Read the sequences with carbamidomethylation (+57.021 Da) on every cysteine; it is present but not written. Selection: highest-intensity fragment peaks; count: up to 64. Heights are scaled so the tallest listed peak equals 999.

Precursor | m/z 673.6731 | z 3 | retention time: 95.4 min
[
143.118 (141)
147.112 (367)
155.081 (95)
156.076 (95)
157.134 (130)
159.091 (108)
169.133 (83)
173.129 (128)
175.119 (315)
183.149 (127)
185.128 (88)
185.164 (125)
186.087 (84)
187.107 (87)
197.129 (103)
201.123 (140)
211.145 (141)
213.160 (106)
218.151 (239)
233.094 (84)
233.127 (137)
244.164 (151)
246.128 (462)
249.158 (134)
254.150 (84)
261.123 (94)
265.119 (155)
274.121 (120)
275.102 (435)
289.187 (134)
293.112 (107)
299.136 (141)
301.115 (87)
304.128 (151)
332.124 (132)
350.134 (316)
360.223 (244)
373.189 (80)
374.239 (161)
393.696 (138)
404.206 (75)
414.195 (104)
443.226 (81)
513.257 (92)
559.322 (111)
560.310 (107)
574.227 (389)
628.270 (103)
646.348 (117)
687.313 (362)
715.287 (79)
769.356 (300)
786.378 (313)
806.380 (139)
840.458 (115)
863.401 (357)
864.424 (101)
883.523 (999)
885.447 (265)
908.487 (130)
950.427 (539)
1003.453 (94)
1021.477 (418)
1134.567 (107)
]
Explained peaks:
- 147.112: y1
- 218.151: y2
- 289.187: y3
- 360.223: y4
- 559.322: y6
- 646.348: y7
- 806.380: y8
- 863.401: y9
- 950.427: y10
- 1021.477: y11
- 1134.567: y12
- 274.121: b2
- 574.227: b5
- 687.313: b6
- 786.378: b7
- 885.447: b8
- 201.123: y2-17
- 1003.453: y11-18
- 769.356: b7-17
- 246.128: a2
- 157.134: int IA-28
- 185.128: int IA
- 185.164: int IV-28
- 186.087: int AN
- 213.160: int IV
- 301.115: int AND
- 414.195: int IAND
Potential peptides:
1. CIANDIVVIASGCSAQAAAK (99%)
Elemental formula: C83H143N25O29S2
Mass error: +2.5 ppm
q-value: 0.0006
Another precursor seems to contribute: EYGIPIIADGGIK (2+), giving b2 293.112, b3 350.134, y4 374.239, y6 560.310, y9 883.523

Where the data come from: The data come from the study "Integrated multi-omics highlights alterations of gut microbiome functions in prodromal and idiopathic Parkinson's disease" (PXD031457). Multi-omics study (metagenomics, metatranscriptomics, metabolomics and metaproteomics) of fecal microbiomes from people with Parkinson's disease, people with idiopathic REM sleep behaviour disorder (a prodrome of Parkinson's disease) and healthy controls. These runs are label-free metaproteomics of stool samples, aimed at functional differences of the gut microbiome between the groups. Recorded for this sample: organism: human gut metagenome; material: feces. Proteins were cut into peptides with trypsin. MS/MS acquired on Q Exactive HF.